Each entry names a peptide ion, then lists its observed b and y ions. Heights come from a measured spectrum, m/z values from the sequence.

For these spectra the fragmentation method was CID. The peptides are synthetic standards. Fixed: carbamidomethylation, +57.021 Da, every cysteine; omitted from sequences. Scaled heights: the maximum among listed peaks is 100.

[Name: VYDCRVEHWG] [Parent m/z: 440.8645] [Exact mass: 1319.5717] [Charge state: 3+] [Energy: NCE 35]
529.727; 100 = y8++
611.259; 95 = y9++
530.237; 61 = b8++
472.214; 40 = y7++
263.139; 11 = b2
378.166; 9 = b3
262.119; 4 = y2
399.178; 2 = y3
397.187; 1 = b6++
347.652; 1 = b5++
392.198; 1 = y6++
528.220; 1 = y4
623.277; 1 = b9++
538.197; 1 = b4
627.289; 1 = y5
461.708; 1 = b7++
314.148; 1 = y5++
694.298; 1 = b5
200.092; 1 = y3++
922.409; 1 = b7
793.366; 1 = b6
783.390; 1 = y6
1058.447; 1 = y8
943.420; 1 = y7
END

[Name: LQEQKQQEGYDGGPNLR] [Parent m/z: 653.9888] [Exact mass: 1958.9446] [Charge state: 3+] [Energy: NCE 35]
859.908; 100 = y15++
728.369; 43 = y7
613.342; 41 = y6
674.312; 31 = b11++
948.453; 22 = y9
499.251; 21 = b4
499.299; 21 = y4
616.799; 17 = b10++
731.334; 16 = b13++
731.358; 16 = y13++
795.387; 14 = y14++
506.757; 13 = b8++
242.150; 12 = b2
556.320; 11 = y5
891.432; 11 = y8
603.281; 10 = y11++
535.267; 8 = b9++
371.193; 6 = b3
1077.496; 6 = y10
702.823; 5 = b12++
883.463; 5 = b7
755.405; 5 = b6
627.346; 5 = b5
893.424; 4 = b16++
539.252; 4 = y10++
442.235; 4 = b7++
1012.506; 3 = b8
1069.527; 3 = b9
446.220; 2 = y8++
923.938; 2 = y16++
474.730; 2 = y9++
364.688; 2 = y7++
667.310; 2 = y12++
402.246; 1 = y3
250.153; 1 = y4++
288.203; 1 = y2
836.882; 1 = b15++
1232.591; 1 = b10
378.206; 1 = b6++
1333.613; 1 = y12
1205.555; 1 = y11
307.174; 1 = y6++
1347.618; 1 = b11
314.177; 1 = b5++
1461.661; 1 = b13
1461.708; 1 = y13
END

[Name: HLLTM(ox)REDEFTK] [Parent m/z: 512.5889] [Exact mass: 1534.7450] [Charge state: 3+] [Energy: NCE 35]
643.308; 100 = y10++
699.850; 55 = y11++
251.150; 33 = b2
506.748; 22 = b8++
644.803; 21 = b10++
695.327; 18 = b11++
524.271; 11 = y4
571.269; 11 = b9++
586.766; 10 = y9++
395.229; 8 = y3
248.160; 4 = y2
639.298; 3 = y5
364.234; 2 = b3
449.234; 2 = b7++
768.341; 2 = y6
768.419; 2 = b6
384.713; 2 = b6++
465.282; 1 = b4
147.113; 1 = y1
462.725; 1 = y7++
536.242; 1 = y8++
1141.531; 1 = b9
897.461; 1 = b7
1012.488; 1 = b8
233.145; 1 = b4++
320.153; 1 = y5++
1071.478; 1 = y8
1288.599; 1 = b10
924.442; 1 = y7
1172.525; 1 = y9
306.662; 1 = b5++
198.118; 1 = y3++
END

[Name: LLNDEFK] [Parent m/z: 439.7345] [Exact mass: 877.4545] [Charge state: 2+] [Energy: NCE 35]
652.294; 100 = y5
227.175; 24 = b2
765.378; 10 = y6
294.181; 7 = y2
538.251; 5 = y4
585.288; 4 = b5
423.224; 3 = y3
341.218; 2 = b3
456.245; 2 = b4
147.113; 1 = y1
383.193; 1 = y6++
732.356; 1 = b6
326.650; 1 = y5++
END

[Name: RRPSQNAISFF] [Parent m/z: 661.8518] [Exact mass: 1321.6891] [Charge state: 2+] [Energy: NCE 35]
497.294; 100 = b4
579.312; 96 = b10++
505.778; 72 = b9++
462.262; 60 = b8++
405.720; 60 = b7++
313.155; 51 = y2
313.180; 51 = b5++
313.210; 51 = b2
370.202; 38 = b6++
1010.494; 22 = y9
1010.549; 22 = b9
625.353; 19 = b5
810.433; 9 = b7
513.271; 9 = y4
1166.595; 8 = y10
923.517; 8 = b8
410.262; 7 = b3
400.187; 7 = y3
739.396; 6 = b6
584.308; 6 = y5
1157.617; 5 = b10
913.441; 4 = y8
826.409; 3 = y7
698.351; 3 = y6
END

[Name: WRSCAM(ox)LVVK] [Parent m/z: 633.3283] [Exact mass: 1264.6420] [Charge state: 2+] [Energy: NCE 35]
1020.475; 100 = b8
1119.544; 76 = b9
510.741; 52 = b8++
461.207; 46 = b7++
921.407; 40 = b7
246.181; 33 = y2
605.369; 21 = y5
808.323; 20 = b6
923.469; 19 = y8
404.665; 17 = b6++
560.276; 13 = b9++
590.250; 13 = b4
343.188; 12 = b2
458.334; 11 = y4
345.250; 9 = y3
430.220; 6 = b3
540.289; 6 = y9++
661.287; 6 = b5
462.238; 6 = y8++
836.437; 5 = y7
676.406; 3 = y6
331.147; 2 = b5++
303.188; 1 = y5++
1079.570; 1 = y9
END

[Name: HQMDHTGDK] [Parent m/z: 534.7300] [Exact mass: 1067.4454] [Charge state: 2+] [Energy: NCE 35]
512.192; 100 = b4
803.335; 45 = y7
266.125; 30 = b2
420.209; 25 = y4
466.201; 24 = y8++
649.251; 24 = b5
931.394; 19 = y8
922.347; 18 = b8
262.140; 15 = y2
402.171; 14 = y7++
807.320; 11 = b7
336.651; 11 = y6++
672.295; 9 = y6
404.164; 8 = b7++
319.161; 7 = y3
750.299; 6 = b6
557.268; 5 = y5
397.165; 4 = b3
325.129; 4 = b5++
279.138; 2 = y5++
END